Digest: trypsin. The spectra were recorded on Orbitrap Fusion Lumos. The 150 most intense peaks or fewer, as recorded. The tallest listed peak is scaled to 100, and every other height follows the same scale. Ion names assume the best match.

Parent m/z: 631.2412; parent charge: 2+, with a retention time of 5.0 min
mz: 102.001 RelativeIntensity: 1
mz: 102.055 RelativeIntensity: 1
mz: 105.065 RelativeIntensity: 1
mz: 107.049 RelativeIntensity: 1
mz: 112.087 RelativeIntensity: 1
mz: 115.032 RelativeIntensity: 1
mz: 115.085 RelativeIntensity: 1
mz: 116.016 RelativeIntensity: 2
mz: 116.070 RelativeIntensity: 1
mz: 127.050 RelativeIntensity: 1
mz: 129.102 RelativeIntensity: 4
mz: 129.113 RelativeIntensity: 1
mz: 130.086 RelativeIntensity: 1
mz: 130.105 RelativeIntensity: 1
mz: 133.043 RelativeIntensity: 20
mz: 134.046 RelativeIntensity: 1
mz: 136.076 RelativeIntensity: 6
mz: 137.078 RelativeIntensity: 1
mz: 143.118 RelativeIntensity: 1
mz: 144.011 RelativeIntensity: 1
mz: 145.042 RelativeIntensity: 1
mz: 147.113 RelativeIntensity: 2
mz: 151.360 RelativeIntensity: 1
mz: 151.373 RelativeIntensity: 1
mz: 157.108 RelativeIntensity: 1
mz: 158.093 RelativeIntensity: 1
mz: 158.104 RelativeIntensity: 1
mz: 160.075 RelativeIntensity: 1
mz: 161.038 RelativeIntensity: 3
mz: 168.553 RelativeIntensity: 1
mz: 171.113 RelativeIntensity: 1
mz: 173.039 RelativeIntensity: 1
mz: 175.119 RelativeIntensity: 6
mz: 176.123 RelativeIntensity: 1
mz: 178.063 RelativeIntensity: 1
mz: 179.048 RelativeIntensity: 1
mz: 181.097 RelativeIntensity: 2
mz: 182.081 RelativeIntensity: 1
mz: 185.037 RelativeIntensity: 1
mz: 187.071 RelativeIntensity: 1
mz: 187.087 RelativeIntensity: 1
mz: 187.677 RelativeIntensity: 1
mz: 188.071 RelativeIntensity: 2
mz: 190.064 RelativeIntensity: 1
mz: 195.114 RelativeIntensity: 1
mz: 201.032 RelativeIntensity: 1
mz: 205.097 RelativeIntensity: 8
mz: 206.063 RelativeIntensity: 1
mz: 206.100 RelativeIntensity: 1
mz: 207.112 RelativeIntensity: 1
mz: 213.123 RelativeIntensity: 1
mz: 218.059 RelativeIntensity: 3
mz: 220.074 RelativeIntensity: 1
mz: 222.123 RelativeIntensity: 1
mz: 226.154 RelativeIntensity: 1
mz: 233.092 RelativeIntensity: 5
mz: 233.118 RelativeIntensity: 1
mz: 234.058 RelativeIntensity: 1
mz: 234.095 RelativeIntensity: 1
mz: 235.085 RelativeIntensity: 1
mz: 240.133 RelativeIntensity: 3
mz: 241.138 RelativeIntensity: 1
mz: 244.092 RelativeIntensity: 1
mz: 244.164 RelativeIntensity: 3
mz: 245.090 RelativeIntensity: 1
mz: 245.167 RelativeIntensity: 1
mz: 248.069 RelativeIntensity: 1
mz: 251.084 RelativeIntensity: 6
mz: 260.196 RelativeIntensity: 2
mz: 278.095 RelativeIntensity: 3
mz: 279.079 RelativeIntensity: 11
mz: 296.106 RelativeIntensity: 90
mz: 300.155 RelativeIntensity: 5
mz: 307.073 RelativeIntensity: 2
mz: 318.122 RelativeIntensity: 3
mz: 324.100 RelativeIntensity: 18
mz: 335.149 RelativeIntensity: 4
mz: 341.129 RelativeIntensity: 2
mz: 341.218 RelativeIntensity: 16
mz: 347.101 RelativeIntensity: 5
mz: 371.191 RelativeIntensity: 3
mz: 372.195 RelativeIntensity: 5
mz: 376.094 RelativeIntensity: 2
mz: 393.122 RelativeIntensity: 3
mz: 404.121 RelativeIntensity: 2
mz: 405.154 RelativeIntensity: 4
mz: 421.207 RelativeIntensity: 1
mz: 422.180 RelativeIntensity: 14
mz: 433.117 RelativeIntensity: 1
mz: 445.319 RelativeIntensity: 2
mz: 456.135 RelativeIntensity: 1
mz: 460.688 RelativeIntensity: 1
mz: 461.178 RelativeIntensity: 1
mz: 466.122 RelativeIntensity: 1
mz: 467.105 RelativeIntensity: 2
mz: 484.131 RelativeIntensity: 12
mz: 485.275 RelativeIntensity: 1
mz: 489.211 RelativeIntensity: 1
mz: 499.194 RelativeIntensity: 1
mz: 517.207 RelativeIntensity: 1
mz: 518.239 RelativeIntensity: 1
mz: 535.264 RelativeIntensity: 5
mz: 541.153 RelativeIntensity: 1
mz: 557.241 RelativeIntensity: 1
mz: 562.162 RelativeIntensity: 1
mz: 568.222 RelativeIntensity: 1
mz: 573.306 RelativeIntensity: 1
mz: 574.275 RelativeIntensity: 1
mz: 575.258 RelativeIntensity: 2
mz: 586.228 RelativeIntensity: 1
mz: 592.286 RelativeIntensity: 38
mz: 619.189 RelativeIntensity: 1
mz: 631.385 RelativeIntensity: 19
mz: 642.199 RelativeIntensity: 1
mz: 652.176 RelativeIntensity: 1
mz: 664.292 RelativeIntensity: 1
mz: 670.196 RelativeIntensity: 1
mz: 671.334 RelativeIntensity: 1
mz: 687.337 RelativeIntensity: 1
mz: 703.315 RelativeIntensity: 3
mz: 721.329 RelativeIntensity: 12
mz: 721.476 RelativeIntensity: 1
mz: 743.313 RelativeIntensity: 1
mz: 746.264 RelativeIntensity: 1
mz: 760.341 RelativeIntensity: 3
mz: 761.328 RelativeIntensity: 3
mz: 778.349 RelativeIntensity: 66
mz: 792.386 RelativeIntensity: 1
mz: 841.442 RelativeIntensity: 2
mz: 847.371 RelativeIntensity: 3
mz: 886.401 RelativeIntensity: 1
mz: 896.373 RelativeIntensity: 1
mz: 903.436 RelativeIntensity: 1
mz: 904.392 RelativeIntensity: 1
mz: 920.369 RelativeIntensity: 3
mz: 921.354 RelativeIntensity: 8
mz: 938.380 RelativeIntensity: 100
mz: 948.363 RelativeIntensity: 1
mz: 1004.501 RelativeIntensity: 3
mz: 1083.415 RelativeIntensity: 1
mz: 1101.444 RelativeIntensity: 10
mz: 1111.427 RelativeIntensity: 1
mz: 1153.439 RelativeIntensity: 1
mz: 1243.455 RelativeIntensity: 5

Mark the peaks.
175.119: y1; 335.149: y2; 422.180: y3; 535.264: y4; 592.286: y5; 721.329: y6; 778.349: y7; 938.380: y8; 1101.444: y9; 324.100: b2; 484.131: b3; 541.153: b4; 670.196: b5; 157.108: y1-H2O; 158.093: y1-NH3; 318.122: y2-NH3; 405.154: y3-NH3; 518.239: y4-NH3; 574.275: y5-H2O; 575.258: y5-NH3; 703.315: y6-H2O; 760.341: y7-H2O; 761.328: y7-NH3; 920.369: y8-H2O; 921.354: y8-NH3; 460.688: y8-H2O(2+); 461.178: y8-NH3(2+); 466.122: b3-H2O; 133.043: a1; 296.106: a2; 456.135: a3; 642.199: a5; 143.118: internal GL-CO; 171.113: internal GL; 187.071: internal GE; 190.064: internal C(cam)G-CO; 218.059: internal C(cam)G; 220.074: internal SC(cam)-CO; 244.092: internal GEG; 248.069: internal SC(cam); 300.155: internal EGL; 347.101: internal C(cam)GE; 404.121: internal C(cam)GEG; 102.055: immonium E; 112.087: immonium R-NH3; 129.113: immonium R; 136.076: immonium Y; 134.046: a1 isotope; 137.078: immonium Y isotope; 176.123: y1 isotope

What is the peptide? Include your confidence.
C(cam)YC(cam)GEGLSC(cam)R, almost certain, 99%